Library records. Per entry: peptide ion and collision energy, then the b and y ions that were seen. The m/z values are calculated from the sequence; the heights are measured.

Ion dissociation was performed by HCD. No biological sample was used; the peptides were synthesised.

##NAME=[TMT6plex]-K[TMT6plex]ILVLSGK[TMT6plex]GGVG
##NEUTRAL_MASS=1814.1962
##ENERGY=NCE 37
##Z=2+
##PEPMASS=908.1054
No.,m/z,RelativeIntensity,Ion
1,587.428,100,b1
2,646.409,10,y5
3,700.512,41,b2
4,703.430,21,y6
5,764.034,21,b8(2+)
6,790.462,31,y7
7,792.544,15,b9(2+)
8,813.596,55,b3
9,821.055,24,b10(2+)
10,870.589,9,b11(2+)
11,903.546,30,y8
12,912.665,54,b4
13,1002.615,19,y9
14,1025.749,24,b5
15,1112.781,8,b6
16,1115.699,18,y10
17,1169.802,4,b7
18,1228.783,13,y11
19,1641.103,2,b10

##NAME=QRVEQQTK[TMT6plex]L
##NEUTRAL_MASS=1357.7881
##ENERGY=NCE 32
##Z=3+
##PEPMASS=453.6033
No.,m/z,RelativeIntensity,Ion
1,132.102,23,y1
2,285.167,12,b2
3,321.172,28,b5(2+)
4,384.235,13,b3
5,385.201,10,b6(2+)
6,423.766,7,y5(2+)
7,489.360,100,y2
8,513.278,62,b4
9,590.407,79,y3
10,614.354,18,b8(2+)
11,641.337,58,b5
12,718.466,11,y4
13,769.395,17,b6

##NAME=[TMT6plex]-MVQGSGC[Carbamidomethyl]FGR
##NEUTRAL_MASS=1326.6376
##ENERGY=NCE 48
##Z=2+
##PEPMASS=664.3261
No.,m/z,RelativeIntensity,Ion
1,175.119,62,y1
2,232.140,19,y2
3,361.211,100,b1
4,379.209,15,y3
5,460.279,57,b2
6,539.240,6,y4
7,588.338,27,b3
8,596.261,9,y5
9,645.359,21,b4
10,732.391,18,b5
11,740.314,12,y7
12,789.413,14,b6
13,868.373,5,y8
14,949.443,5,b7
15,967.441,9,y9

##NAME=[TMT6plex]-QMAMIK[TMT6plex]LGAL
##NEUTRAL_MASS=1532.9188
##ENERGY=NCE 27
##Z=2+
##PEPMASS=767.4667
No.,m/z,RelativeIntensity,Ion
1,358.229,32,b1
2,489.269,18,b2
3,560.306,12,b3
4,581.348,35,b6(2+)
5,637.890,56,b7(2+)
6,666.401,38,b8(2+)
7,691.347,10,b4
8,701.919,100,b9(2+)
9,730.502,24,y5
10,804.431,17,b5
11,843.586,9,y6
12,974.627,11,y7
13,1045.664,11,y8
14,1176.705,19,y9

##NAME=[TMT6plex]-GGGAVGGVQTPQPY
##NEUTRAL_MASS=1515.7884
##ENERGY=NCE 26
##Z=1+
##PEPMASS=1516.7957
No.,m/z,RelativeIntensity,Ion
1,279.134,6,y2
2,401.235,1,b3
3,472.272,7,b4
4,504.245,11,y4
5,571.340,21,b5
6,605.293,4,y5
7,628.362,8,b6
8,685.383,9,b7
9,733.352,2,y6
10,784.451,32,b8
11,912.510,39,b9
12,946.463,3,y9
13,1013.558,100,b10
14,1045.531,2,y10
15,1230.611,1,y13
16,1238.669,35,b12

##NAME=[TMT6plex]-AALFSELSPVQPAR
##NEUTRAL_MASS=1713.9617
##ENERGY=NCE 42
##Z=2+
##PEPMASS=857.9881
No.,m/z,RelativeIntensity,Ion
1,175.119,39,y1
2,246.156,2,y2
3,301.207,77,b1
4,343.209,31,y3
5,372.244,100,b2
6,471.267,6,y4
7,485.328,53,b3
8,570.336,2,y5
9,632.397,22,b4
10,667.389,15,y6
11,719.429,15,b5
12,754.421,9,y7
13,848.472,28,b6
14,867.505,14,y8
15,961.556,10,b7
16,996.547,4,y9
17,1048.588,10,b8
18,1083.579,11,y10
19,1230.648,10,y11
20,1244.709,1,b10
21,1343.732,5,y12
22,1414.769,5,y13

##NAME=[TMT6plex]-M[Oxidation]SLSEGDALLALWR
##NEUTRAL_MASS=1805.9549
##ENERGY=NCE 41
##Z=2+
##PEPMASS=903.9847
No.,m/z,RelativeIntensity,Ion
1,175.119,77,y1
2,361.198,18,y2
3,377.206,10,b1
4,464.238,6,b2
5,474.282,9,y3
6,545.319,15,y4
7,577.322,7,b3
8,658.404,9,y5
9,664.354,4,b4
10,771.488,7,y6
11,793.396,2,b5
12,842.525,100,y7
13,957.552,5,y8
14,965.445,8,b7
15,1014.573,23,y9
16,1036.482,12,b8
17,1143.616,9,y10
18,1149.566,6,b9
19,1230.648,17,y11
20,1262.650,1,b10
21,1343.732,19,y12
22,1430.764,18,y13

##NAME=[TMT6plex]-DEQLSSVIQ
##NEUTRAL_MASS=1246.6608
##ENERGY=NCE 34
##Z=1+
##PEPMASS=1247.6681
No.,m/z,RelativeIntensity,Ion
1,147.076,3,y1
2,260.160,5,y2
3,345.197,34,b1
4,474.240,49,b2
5,602.298,100,b3
6,715.382,55,b4
7,774.436,12,y7
8,802.414,53,b5
9,889.446,77,b6
10,988.515,45,b7
11,1101.599,25,b8

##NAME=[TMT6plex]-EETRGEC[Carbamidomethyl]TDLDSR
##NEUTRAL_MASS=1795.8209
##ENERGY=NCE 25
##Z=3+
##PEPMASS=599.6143
No.,m/z,RelativeIntensity,Ion
1,175.119,1,y1
2,262.151,54,y2
3,466.238,1,b6(2+)
4,488.255,5,b2
5,490.262,4,y4
6,654.290,12,b9(2+)
7,655.294,10,y11(2+)
8,768.346,100,b11(2+)
9,811.862,2,b12(2+)
10,866.367,1,y7